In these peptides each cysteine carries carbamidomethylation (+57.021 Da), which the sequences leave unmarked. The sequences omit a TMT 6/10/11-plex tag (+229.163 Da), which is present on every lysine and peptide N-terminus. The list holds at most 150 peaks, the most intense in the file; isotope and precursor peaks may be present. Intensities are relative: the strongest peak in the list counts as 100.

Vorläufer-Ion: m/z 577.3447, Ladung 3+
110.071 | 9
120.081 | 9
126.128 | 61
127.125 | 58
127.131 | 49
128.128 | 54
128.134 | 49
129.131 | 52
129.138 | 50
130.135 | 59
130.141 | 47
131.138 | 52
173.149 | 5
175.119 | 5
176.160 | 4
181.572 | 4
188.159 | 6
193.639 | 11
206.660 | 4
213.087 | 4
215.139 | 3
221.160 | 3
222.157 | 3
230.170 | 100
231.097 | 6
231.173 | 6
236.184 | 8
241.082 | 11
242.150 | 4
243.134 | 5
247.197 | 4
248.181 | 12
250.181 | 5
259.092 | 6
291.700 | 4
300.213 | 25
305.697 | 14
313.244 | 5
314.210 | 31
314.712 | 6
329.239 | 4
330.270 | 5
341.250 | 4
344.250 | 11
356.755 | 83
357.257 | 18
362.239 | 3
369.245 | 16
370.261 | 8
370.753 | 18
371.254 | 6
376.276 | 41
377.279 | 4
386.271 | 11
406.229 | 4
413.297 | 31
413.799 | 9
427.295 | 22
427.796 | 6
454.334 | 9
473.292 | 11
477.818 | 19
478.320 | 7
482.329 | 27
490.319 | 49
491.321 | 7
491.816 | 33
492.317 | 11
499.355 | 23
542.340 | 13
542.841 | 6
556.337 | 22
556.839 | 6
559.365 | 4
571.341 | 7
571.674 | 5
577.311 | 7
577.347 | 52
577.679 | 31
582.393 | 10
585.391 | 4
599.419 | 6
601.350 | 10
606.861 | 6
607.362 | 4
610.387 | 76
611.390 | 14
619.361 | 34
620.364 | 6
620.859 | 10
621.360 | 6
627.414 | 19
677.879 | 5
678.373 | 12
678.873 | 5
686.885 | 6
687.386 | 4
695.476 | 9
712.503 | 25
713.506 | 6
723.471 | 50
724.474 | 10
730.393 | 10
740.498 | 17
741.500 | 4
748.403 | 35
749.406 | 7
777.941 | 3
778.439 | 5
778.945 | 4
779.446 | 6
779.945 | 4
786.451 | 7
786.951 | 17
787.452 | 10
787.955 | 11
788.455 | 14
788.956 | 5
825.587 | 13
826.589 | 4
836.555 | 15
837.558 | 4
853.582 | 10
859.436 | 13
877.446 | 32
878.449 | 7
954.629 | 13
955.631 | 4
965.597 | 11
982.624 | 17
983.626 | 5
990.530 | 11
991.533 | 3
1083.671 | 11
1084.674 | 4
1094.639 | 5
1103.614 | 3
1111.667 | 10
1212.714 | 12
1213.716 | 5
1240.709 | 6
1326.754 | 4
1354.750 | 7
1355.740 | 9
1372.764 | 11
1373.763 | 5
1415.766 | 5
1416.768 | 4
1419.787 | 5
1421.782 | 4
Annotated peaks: y1 +K = 376.28 | y2 +N = 490.32 | y3 +E = 619.36 | y4 +E = 748.40 | y5 +E = 877.45 | y6 +L = 990.53 | y7 +L = 1103.61 | b1 +R = 386.27 | b1++ = 193.64 | b2 +L = 499.36 | b2++ = 250.18 | b3 +Q = 627.41 | b3++ = 314.21 | b4 +L = 740.50 | b4++ = 370.75 | b5 +L = 853.58 | b5++ = 427.30 | b6 +E = 982.62 | b6++ = 491.82 | b7 +E = 1111.67 | b7++ = 556.34 | b8 +E = 1240.71 | b8++ = 620.86 | b9 +N = 1354.75 | b9++ = 677.88 | y2-NH3 = 473.29 | y3-H2O = 601.35 | y4-H2O = 730.39 | y5-H2O = 859.44 | y9-H2O = 1326.75 | b2-NH3 = 482.33 | b3-NH3 = 610.39 | b3-NH3++ = 305.70 | b4-NH3 = 723.47 | b4-NH3++ = 362.24 | b5-NH3 = 836.56 | b6-NH3 = 965.60 | b7-NH3 = 1094.64 | a3 = 599.42 | a4 = 712.50 | a5 = 825.59 | a6 = 954.63 | a7 = 1083.67 | a8 = 1212.71 | prec-H2O+++ = 571.34 | prec+++ = 577.35 | int LE-CO = 215.14 | int EE-CO = 231.10 | int EE-H2O = 241.08 | int LQ = 242.15 | int LE = 243.13 | int EE = 259.09 | cleaved tag = 230.17 | tag reporter = 126.13 | tag reporter = 127.13 | tag reporter = 127.13 | tag reporter = 128.13 | tag reporter = 128.13 | tag reporter = 129.13 | tag reporter = 129.14 | tag reporter = 130.14 | tag reporter = 130.14 | tag reporter = 131.14 | cleaved tag M+1 = 231.17 | b3++ M+1 = 314.71 | b4++ M+1 = 371.25 | y1 M+1 = 377.28 | b5++ M+1 = 427.80 | y2 M+1 = 491.32 | b6++ M+1 = 492.32 | b7++ M+1 = 556.84 | prec-H2O+++ M+1 = 571.67 | prec+++ M+1 = 577.68 | b3-NH3 M+1 = 611.39 | y3 M+1 = 620.36 | b8++ M+1 = 621.36 | a4 M+1 = 713.51 | b4-NH3 M+1 = 724.47 | b4 M+1 = 741.50 | y4 M+1 = 749.41 | a5 M+1 = 826.59 | b5-NH3 M+1 = 837.56 | y5 M+1 = 878.45 | a6 M+1 = 955.63 | b6 M+1 = 983.63 | y6 M+1 = 991.53 | a7 M+1 = 1084.67 | a8 M+1 = 1213.72
Sequence: RLQLLEEENK
Estimated confidence: confident
Modifications: only the fixed ones
Chemical formula: C70[13C]8H134N18[15N]2O23
Calculated monoisotopic mass: 1729.0140 Da
Mass error: -1.0 ppm
Intensity explained: 75%
Bonds covered: 9 of 9
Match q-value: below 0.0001
Precursor neutral mass: 1729.012 Da
Order not shown by the fragments: none

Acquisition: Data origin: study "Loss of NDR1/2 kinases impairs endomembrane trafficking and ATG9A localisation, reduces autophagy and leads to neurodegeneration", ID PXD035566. Taxon: Mus musculus. Conditions of this sample: strain: C57BL/6J background; material: hippocampus; time: postnatal day 20; extract: total proteome (phospho-enrichment flow-through), high-pH reversed-phase fraction; tmt mix: 5 control and 5 Ndr1/2 double knockout hippocampi; fraction: high-pH fraction 4. Enzymatic digestion was performed using trypsin. Data were collected with HCD fragmentation on Orbitrap Eclipse.